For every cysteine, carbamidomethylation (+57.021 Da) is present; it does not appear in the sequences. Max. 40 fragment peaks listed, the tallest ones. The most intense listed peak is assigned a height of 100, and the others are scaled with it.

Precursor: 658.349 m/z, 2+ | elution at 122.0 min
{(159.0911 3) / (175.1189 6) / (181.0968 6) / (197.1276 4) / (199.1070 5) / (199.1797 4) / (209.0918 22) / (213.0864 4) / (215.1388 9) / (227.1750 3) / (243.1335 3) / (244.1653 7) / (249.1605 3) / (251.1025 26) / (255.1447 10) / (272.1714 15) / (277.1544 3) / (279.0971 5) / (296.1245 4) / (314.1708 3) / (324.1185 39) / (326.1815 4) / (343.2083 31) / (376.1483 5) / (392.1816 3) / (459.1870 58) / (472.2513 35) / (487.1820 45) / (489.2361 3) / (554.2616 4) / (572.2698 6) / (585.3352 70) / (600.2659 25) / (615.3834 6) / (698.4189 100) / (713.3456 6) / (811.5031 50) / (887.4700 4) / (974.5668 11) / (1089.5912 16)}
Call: EPDYLLLEAPR (almost certain, 99%)
Mods: none
Elemental formula: C60H94N14O19
Calculated mass: 1314.6820 Da
Backbone bonds with an ion: 9 of 10
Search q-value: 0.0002
Protein match: Ferredoxin oxidoreductase alpha subunit (forA2, O67229)
Residues: 8-18
Organism: Aquifex aeolicus
Precursor neutral mass: 1314.683 Da
Peak identities: 175.1189 -> y1 +R, 272.1714 -> y2 +P, 343.2083 -> y3 +A, 472.2513 -> y4 +E, 585.3352 -> y5 +L, 698.4189 -> y6 +L, 811.5031 -> y7 +L, 974.5668 -> y8 +Y, 1089.5912 -> y9 +D, 255.1447 -> y2-NH3, 326.1815 -> y3-NH3, 209.0918 -> b2-H2O, 324.1185 -> b3-H2O, 487.1820 -> b4-H2O, 600.2659 -> b5-H2O, 713.3456 -> b6-H2O, 199.1070 -> a2, 199.1797 -> internal-LL-CO, 213.0864 -> internal-PD, 215.1388 -> internal-LE-CO, 227.1750 -> internal-LL, 243.1335 -> internal-LE, 249.1605 -> internal-YL-CO, 251.1025 -> internal-DY-CO, 277.1544 -> internal-YL, 279.0971 -> internal-DY, 314.1708 -> internal-LEA, 376.1483 -> internal-PDY, 392.1816 -> internal-DYL, 489.2361 -> internal-PDYL

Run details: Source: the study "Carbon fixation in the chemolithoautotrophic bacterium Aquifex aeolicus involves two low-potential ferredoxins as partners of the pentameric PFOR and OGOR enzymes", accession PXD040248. Sample organism: Aquifex aeolicus. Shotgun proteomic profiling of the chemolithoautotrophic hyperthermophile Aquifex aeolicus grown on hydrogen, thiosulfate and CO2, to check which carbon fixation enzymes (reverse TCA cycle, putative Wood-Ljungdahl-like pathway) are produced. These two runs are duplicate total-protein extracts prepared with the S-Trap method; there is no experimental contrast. The sample: strain: VF5; material: cells; medium: SME mineral medium with thiosulfate under H2/CO2; time: late exponential phase; extract: total protein extract (5% SDS), S-Trap digestion. The digestion used trypsin. Acquired on Q Exactive with HCD.